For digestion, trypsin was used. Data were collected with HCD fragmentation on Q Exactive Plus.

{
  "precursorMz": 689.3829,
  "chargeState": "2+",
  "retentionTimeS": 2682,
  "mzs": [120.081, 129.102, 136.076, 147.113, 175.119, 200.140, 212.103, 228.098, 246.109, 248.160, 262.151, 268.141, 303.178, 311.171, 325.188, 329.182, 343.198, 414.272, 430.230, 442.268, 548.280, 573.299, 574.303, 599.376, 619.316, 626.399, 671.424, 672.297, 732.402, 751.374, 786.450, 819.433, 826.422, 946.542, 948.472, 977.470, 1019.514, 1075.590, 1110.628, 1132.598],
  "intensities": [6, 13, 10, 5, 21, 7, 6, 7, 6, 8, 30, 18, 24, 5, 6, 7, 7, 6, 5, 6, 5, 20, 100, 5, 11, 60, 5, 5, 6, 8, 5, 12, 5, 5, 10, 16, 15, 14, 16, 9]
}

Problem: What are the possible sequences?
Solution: [Gln->pyro-Glu]-QRPNIQLLEQR
Conf.: confident
Also possible: none

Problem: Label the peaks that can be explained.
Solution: 175.12 is y1+; 303.18 is y2+; 786.45 is y6+; 1110.63 is y9+; 268.14 is b2+; 946.54 is b8+; 1075.59 is b9+; 325.19 is int. PNI